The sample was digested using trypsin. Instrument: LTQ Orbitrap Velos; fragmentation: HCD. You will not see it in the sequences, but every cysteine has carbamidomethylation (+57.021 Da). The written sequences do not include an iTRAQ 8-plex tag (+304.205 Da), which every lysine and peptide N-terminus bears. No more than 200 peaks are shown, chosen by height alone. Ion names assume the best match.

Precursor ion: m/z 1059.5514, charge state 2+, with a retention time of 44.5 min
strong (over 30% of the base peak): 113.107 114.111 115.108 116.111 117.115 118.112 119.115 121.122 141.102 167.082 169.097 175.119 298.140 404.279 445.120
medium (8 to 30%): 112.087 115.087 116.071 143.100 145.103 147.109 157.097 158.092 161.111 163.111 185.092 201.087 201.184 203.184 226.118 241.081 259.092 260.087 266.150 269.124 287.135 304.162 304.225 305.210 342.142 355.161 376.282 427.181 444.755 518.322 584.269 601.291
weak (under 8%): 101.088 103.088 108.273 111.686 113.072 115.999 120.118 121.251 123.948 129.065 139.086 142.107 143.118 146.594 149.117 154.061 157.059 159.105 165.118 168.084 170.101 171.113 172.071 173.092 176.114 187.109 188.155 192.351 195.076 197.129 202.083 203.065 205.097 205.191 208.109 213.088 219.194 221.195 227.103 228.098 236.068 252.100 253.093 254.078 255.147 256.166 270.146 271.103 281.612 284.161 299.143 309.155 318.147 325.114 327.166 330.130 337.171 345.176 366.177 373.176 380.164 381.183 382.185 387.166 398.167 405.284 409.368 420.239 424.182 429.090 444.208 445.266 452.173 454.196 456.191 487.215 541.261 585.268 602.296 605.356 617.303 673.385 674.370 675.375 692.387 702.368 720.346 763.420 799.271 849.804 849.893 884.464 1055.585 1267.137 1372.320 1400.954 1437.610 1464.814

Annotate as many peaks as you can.
112.087 imm R-NH3; 113.107 tag reporter; 114.111 tag reporter; 115.108 tag reporter; 116.111 tag reporter; 117.115 tag reporter; 118.112 tag reporter; 119.115 tag reporter; 120.118 tag reporter; 121.122 tag reporter; 158.092 y1-NH3; 175.119 y1; 260.087 internal SDG; 266.150 internal PSV-H2O; 284.161 internal PSV; 287.135 y2-NH3; 298.140 internal PAE; 299.143 internal PAE isotope; 304.162 y2; 305.210 cleaved tag; 330.130 internal AEE; 345.176 internal SSAV; 373.176 internal AVSD; 376.282 a1; 404.279 b1; 405.284 b1 isotope; 427.181 internal PAEE; 487.215 y4-NH3; 518.322 b2; 584.269 y5-NH3; 585.268 y5-NH3 isotope; 601.291 y5; 602.296 y5 isotope; 605.356 b3; 674.370 b4-H2O; 675.375 b4-H2O isotope; 692.387 b4; 763.420 b5; 884.464 y8

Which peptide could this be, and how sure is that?
VNSSAVSDGLPSVPAEER [0.99]

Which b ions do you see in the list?
b1, b2, b3, b4 and b5.